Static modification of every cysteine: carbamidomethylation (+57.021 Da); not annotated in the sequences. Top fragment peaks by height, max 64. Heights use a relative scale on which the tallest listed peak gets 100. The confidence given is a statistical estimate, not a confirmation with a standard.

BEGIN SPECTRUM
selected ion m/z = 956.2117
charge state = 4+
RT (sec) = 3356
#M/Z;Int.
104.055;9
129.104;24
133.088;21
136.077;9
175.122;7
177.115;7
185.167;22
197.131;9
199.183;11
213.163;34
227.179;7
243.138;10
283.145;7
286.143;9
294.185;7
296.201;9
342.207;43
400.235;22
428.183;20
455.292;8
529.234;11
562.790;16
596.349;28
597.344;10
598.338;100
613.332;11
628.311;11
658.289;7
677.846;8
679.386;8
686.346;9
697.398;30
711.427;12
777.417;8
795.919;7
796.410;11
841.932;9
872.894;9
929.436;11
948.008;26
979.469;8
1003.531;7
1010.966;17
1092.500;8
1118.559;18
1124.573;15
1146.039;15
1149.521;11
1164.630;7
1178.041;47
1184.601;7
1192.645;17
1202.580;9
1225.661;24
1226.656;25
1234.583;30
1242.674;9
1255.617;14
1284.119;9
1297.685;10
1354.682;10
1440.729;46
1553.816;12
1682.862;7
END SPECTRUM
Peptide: DGKPVVTPSQDMVLGNYYLTM[+15.9949]EEEGREGEGMVFK 50%; or DGKPVVTPSQDMVLGNYYLTMEEEGREGEGM[+15.9949]VFK 40%
Too few site-determining ions to place the modification firmly.
Source protein: DNA-directed RNA polymerase subunit beta' (rpoC, A0AAW9JXY1)
Protein's organism: Carnobacterium maltaromaticum
Measured neutral mass: 3820.818 Da
Labelled peaks for the first candidate:
1178.041 y20++
1234.583 y21++
697.398 b7
596.349 b6
129.104 y1-H2O
428.183 int(PSQD)
1010.966 y17++
562.790 b11++
1124.573 b11
1146.039 y20-CH4SO++
1255.617 b12
929.436 y16++
1149.521 y19++
628.311 b12++
1354.682 b13
1202.580 y21-CH4SO++
872.894 y15++
197.131 y3++
1284.119 y22++
104.055 imm M
136.077 imm Y
286.143 int(TPS)
296.201 int(PVV)
679.386 b7-H2O
677.846 b13++
777.417 b8-NH3
1092.500 y18++
294.185 y2
283.145 b3-H2O

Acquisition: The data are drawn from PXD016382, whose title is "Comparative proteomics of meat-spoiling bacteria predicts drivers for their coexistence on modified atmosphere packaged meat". Recorded for this sample: material: bacterial cells; medium: meat simulation medium; time: exponential growth phase. Protein cleavage by trypsin. Mass spectrometer: Q Exactive HF-X. Fragmentation method: HCD.